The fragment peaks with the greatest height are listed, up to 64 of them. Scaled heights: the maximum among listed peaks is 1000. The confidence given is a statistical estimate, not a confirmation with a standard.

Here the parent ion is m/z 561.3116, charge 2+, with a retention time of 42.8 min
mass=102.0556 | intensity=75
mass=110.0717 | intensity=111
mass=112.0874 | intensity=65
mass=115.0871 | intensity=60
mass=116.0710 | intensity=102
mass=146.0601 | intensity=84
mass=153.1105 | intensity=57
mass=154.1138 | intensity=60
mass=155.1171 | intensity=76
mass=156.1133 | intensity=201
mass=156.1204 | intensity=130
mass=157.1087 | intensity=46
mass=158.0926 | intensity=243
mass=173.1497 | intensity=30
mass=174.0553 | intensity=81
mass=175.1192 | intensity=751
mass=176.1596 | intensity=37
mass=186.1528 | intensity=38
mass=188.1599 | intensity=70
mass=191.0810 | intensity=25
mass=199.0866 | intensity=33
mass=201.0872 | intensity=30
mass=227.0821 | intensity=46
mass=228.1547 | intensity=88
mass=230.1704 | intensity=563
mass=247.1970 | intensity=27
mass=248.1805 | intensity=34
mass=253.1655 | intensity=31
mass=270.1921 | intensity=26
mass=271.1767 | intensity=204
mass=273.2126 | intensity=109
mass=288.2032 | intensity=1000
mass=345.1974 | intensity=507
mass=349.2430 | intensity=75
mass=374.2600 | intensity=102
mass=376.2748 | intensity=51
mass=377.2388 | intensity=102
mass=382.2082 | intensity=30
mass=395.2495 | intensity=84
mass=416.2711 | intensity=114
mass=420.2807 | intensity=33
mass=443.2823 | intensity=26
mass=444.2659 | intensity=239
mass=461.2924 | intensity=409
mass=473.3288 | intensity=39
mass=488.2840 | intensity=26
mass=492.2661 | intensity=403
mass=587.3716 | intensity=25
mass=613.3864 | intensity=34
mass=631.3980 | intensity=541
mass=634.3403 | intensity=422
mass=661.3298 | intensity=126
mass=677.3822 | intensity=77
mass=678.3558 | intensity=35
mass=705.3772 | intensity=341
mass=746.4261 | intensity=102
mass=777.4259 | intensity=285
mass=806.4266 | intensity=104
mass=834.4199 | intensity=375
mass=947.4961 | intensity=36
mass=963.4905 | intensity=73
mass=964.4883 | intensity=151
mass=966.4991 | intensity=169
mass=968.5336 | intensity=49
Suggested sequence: [TMT6plex]-DVW[Trp->Kynurenin]AELR [90%]
Formula: C47[13C]4H81N12[15N]O15
Calculated monoisotopic mass: 1120.6080 Da
Precursor error: +0.6 ppm
Matched intensity: 59%
Backbone bonds with an ion: 6 of 6
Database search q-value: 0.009
Order taken from the database: none
Fragment assignments: {"y2": 288.20, "y1": 175.12, "tag ion": 230.17, "b1": 345.20, "b3": 634.34, "b5": 834.42, "b4": 705.38, "y6": 777.43, "y1-NH3": 158.09, "b2": 444.27, "y2-NH3": 271.18, "y5-NH3": 661.33, "a2": 416.27, "a5": 806.43, "a4": 677.38, "immonium E": 102.06, "immonium R-NH3": 112.09, "y1-H2O": 157.11, "b6": 947.50, "y5": 678.36, "internal AE": 201.09, "y4": 488.28, "y2-H2O": 270.19}

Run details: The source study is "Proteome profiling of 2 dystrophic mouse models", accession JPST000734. The sample was taken from Mus musculus. The proteins had been digested by trypsin. Fragment spectra were generated by HCD and measured on Q Exactive.